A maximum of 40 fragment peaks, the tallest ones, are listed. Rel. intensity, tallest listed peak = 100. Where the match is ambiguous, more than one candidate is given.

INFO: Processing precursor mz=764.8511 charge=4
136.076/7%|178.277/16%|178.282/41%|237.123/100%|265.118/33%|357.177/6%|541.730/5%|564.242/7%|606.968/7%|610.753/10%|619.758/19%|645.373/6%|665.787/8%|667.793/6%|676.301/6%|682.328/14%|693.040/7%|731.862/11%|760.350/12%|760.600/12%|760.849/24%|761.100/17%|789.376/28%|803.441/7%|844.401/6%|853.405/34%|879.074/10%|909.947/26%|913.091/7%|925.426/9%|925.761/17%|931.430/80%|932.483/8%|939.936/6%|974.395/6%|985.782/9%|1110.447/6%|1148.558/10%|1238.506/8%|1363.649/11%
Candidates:
1. TYGTGTHNDYQLQDVSQSEEGTHFTIK, probability 90%
Mods: none
Molecular formula: C131H194N36O49
Precursor error: -1.4 ppm
Matched intensity: 78%
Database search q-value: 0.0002
Ions assigned: 136.08 = imm(Y), 237.12 = a2, 265.12 = b2, 357.18 = internal LQD, 606.97 = y16+++, 610.75 = b11-H2O++, 619.76 = b11++, 645.37 = y5, 676.30 = b12++, 682.33 = y12++, 731.86 = y13++, 760.35 = precursor-H2O++++, 760.60 = precursor-NH3++++, 760.85 = precursor-NH3++++ isotope, 761.10 = precursor-NH3++++ 2nd isotope, 789.38 = y14++, 803.44 = y7, 844.40 = y15-H2O++, 853.41 = y15++, 909.95 = y16++, 931.43 = y25+++, 932.48 = y8, 985.78 = y26+++, 1110.45 = b10, 1148.56 = y10, 1238.51 = b11, 1363.65 = y12

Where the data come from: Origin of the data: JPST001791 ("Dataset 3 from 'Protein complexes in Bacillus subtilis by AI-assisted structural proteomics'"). Taxonomy: Bacillus subtilis subsp. subtilis str. 168. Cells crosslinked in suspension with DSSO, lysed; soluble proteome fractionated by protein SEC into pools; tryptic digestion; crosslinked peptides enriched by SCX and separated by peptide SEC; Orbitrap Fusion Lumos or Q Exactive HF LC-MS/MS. Protein cleavage by trypsin. The instrument was Orbitrap Fusion Lumos.